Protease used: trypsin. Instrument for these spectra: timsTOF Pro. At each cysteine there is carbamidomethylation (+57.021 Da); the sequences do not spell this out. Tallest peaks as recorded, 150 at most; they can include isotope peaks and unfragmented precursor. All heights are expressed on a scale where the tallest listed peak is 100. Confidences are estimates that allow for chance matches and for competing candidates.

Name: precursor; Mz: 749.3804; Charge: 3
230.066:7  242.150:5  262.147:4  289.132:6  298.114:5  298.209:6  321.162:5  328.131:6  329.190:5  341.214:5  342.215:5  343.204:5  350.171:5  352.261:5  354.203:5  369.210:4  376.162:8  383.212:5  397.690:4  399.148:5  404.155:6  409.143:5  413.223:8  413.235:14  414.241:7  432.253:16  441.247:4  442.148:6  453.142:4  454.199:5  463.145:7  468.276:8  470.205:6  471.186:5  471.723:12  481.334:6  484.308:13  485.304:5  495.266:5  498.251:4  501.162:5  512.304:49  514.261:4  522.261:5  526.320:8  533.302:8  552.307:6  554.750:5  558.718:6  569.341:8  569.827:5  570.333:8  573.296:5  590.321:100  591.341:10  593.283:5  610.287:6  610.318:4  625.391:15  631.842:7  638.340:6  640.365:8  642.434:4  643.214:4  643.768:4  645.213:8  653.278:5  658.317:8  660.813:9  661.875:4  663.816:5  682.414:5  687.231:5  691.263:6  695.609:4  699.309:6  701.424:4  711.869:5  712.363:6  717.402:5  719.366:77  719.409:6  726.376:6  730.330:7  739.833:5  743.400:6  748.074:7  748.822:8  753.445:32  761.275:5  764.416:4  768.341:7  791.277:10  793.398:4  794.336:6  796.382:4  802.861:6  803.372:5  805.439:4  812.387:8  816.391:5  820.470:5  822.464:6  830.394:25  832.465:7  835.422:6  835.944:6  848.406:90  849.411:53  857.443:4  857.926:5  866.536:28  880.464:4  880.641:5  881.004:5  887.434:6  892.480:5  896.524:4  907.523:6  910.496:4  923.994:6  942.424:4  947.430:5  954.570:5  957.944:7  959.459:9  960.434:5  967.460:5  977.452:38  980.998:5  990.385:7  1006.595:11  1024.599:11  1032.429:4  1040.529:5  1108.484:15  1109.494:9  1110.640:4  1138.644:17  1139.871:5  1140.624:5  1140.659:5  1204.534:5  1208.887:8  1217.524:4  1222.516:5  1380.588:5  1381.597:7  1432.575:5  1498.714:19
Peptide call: ALLDVLQLSANMEEEGTGISR (firm)
PTMs: none | Precursor mass error: -3.0 ppm | Source protein: Alpha-2-macroglobulin-like (LOC116039002, A0A8C9XDN2) | Residues: 314-334 | Measured neutral mass: 2245.119 Da
Ion assignments: 262.147 = y2+; 432.253 = y4+; 533.302 = y5+; 590.321 = y6+; 719.366 = y7+; 848.406 = y8+; 977.452 = y9+; 1108.484 = y10+; 554.750 = y10++; 1222.516 = y11+; 1380.588 = y13+; 298.209 = b3+; 413.235 = b4+; 512.304 = b5+; 625.391 = b6+; 753.445 = b7+; 866.536 = b8+; 1024.599 = b10+; 1138.644 = b11+; 414.241 = y4-H2O+; 573.296 = y6-NH3+; 830.394 = y8-H2O+; 960.434 = y9-NH3+; 1204.534 = y11-H2O+; 802.861 = y15-NH3++; 1006.595 = b10-H2O+; 484.308 = a5+; 1110.640 = a11+; 242.150 = int LQ; 341.214 = int VLQ; 404.155 = int SANM; 849.411 = y8+ isotope; 1109.494 = y10+ isotope; 1381.597 = y13+ isotope